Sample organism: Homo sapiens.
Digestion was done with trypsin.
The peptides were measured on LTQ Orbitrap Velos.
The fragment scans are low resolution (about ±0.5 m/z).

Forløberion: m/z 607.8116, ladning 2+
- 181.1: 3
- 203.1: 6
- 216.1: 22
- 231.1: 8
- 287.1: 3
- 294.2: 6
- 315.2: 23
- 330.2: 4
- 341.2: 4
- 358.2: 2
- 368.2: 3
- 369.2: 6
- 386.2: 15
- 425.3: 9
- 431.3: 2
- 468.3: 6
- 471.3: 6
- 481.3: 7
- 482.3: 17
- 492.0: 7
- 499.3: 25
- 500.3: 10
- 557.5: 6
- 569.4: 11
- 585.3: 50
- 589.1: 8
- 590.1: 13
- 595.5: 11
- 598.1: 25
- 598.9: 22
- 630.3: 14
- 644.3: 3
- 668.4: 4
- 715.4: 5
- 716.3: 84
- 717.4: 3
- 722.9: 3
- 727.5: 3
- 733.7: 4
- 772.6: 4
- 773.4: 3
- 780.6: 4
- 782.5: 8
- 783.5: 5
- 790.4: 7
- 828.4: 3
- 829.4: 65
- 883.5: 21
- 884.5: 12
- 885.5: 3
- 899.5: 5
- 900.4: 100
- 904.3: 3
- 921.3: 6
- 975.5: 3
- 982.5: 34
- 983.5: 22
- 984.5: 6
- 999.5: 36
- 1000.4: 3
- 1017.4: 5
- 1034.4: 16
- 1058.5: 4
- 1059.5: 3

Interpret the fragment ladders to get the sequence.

The neutral mass calculated from the precursor m/z 607.8116 and charge 2+ is 1213.609 Da.

Starting from water plus a proton (19.018), the y series reads from the C-terminus:
y(n) 181.1: +162.1 = a gap that this step does not resolve
y(n) 294.2: +113.1 = L/I
y(n) 425.3: +131.1 = M
y(n) 585.3: +160.0 = C(+57.02)
y(n) 716.3: +131.0 = M
y(n) 829.4: +113.1 = L/I
y(n) 900.4: +71.0 = A
y(n) 999.5: +99.1 = V
From the last y ion to the whole peptide (MH+): 215.1 = possibly K/Q + S, or N + T (order not shown)

Stepping through the b ions from the N-terminus, beginning from a proton (1.007):
b2 216.1: +215.1 = possibly K/Q + S, or N + T (order not shown)
b3 315.2: +99.1 = V
b4 386.2: +71.0 = A
b5 499.3: +113.1 = L/I
b6 630.3: +131.0 = M
b7 790.4: +160.1 = C(+57.02)
b8 921.3: +130.9 = M
b9 1034.4: +113.1 = L/I
Taking water and the last b ion from MH+ leaves 162.2 = a gap that this step does not resolve

From these steps alone: [215.1 Da]VALMC[Carbamidomethyl]ML[162.1 Da]. Any L could be I.

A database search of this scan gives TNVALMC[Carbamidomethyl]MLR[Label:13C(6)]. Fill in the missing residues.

TN weighs 215.091, for the gap of 215.1.
R[Label:13C(6)] weighs 162.121, for the gap of 162.1.
Whole peptide: calculated 1213.608 Da, measured 1213.609.

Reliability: almost certain, 99%
Ion assignments:
| m/z | ion |
|---|---|
| 181.1 | y1 |
| 216.1 | b2 |
| 287.1 | a3 |
| 294.2 | y2 |
| 315.2 | b3 |
| 358.2 | a4 |
| 368.2 | b4-H2O |
| 369.2 | b4-NH3 |
| 386.2 | b4 |
| 425.3 | y3 |
| 471.3 | a5 |
| 481.3 | b5-H2O |
| 482.3 | b5-NH3 |
| 499.3 | b5 |
| 500.3 | b5 M+1 |
| 585.3 | y4 |
| 630.3 | b6 |
| 716.3 | y5 |
| 717.4 | y5 M+1 |
| 790.4 | b7 |
| 829.4 | y6 |
| 883.5 | y7-NH3 |
| 884.5 | y7-NH3 M+1 |
| 900.4 | y7 |
| 904.3 | b8-NH3 |
| 921.3 | b8 |
| 999.5 | y8 |
| 1000.4 | y8 M+1 |
| 1017.4 | b9-NH3 |
| 1034.4 | b9 |